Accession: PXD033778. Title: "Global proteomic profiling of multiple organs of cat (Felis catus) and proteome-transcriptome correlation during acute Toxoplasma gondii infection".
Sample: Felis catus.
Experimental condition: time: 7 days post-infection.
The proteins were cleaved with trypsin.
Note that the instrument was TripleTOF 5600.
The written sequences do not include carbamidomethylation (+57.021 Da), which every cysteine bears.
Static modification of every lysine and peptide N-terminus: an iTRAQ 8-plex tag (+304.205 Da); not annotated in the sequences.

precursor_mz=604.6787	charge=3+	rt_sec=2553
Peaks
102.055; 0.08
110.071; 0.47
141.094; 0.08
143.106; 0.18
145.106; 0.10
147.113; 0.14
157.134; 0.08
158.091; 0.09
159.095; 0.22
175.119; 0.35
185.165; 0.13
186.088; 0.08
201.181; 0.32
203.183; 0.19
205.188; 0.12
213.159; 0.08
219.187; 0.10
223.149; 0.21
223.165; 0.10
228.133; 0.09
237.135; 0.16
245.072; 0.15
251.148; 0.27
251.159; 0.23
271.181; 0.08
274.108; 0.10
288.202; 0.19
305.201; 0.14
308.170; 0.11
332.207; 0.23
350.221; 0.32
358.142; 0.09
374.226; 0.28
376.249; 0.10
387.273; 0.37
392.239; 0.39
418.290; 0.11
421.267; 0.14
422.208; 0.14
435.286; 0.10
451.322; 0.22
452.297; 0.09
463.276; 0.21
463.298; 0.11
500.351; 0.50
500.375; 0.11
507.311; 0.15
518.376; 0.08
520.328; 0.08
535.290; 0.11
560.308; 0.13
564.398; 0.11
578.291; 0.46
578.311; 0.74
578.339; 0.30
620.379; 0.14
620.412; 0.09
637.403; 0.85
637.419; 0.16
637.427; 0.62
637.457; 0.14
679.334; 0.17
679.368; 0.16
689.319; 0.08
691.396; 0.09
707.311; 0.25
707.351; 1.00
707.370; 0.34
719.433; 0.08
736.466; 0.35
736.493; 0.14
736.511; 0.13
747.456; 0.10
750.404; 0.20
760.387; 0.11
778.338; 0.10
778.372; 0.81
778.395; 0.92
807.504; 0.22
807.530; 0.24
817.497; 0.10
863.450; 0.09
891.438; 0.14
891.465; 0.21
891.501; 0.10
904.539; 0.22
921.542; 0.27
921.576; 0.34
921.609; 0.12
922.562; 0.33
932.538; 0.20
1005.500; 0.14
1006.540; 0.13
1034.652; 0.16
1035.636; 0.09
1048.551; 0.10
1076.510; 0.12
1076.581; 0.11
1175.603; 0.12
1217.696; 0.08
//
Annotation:
- 175.119: y1 +R
- 288.202: y2 +L
- 387.273: y3 +V
- 500.351: y4 +L
- 637.419: y5 +H
- 736.493: y6 +V
- 807.530: y7 +A
- 921.576: y8 +N
- 1034.652: y9 +I
- 392.239: b1 +S
- 463.276: b2 +A
- 578.311: b3 +D
- 707.351: b4 +E
- 778.395: b5 +A
- 891.465: b6 +I
- 1005.500: b7 +N
- 1175.603: b9 +AV
- 158.091: y1-NH3
- 271.181: y2-NH3
- 620.379: y5-NH3
- 904.539: y8-NH3
- 1217.696: y11-NH3
- 560.308: b3-H2O
- 760.387: b5-H2O
- 435.286: a2
- 308.170: int(AVH)
- 350.221: int(VHL)
- 102.055: imm(E)
- 110.071: imm(H)
Rank 1: SADEAINAVHLVLR
Confidence in the match: 99%
Calculated monoisotopic mass: 1811.0208 Da | Matched intensity: 39% | From protein: Ring finger protein 213 (RNF213, A0ABI7Z923) | Location: 4700-4713 | Species: Felis catus | Order taken from the database: none